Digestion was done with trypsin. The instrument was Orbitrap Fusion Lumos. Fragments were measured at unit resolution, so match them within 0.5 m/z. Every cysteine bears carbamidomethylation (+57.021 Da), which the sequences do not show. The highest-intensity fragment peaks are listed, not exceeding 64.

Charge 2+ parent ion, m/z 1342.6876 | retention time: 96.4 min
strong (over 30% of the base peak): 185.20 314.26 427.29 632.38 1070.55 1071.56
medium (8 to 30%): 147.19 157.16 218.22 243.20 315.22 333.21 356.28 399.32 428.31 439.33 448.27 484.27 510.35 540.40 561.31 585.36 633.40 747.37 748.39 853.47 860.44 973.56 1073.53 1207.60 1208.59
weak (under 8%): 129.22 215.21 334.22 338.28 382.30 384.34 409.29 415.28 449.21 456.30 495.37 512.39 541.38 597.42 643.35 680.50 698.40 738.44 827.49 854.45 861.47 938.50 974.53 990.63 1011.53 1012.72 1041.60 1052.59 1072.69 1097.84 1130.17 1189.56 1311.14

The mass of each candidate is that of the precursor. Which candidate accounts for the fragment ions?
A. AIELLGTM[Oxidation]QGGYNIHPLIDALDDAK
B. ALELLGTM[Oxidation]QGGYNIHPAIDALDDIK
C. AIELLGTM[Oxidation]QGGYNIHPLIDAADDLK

A (AIELLGTM[Oxidation]QGGYNIHPLIDALDDAK).

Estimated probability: 99%
Fragment ions: 314.26 b3, 1070.55 y10 or b11-NH3, 427.29 b4, 185.20 b2, 632.38 y6, 157.16 a2, 218.22 y2, 747.37 y7, 333.21 y3, 448.27 y4, 1207.60 y11, 633.40 y6 M+1, 540.40 b5, 1208.59 y11 M+1, 860.44 y8, 428.31 b4 M+1, 399.32 a4, 561.31 y5, 748.39 y7 M+1, 973.56 y9 or b9, 147.19 y1, 597.42 b6, 512.39 a5, 129.22 y1-H2O, 698.40 b7, 680.50 b7-H2O, 861.47 y8 M+1, 1189.56 y11-H2O, 449.21 y4 M+1, 541.38 b5 M+1, 409.29 b4-H2O, 1052.59 y10-H2O, 827.49 b8-H2O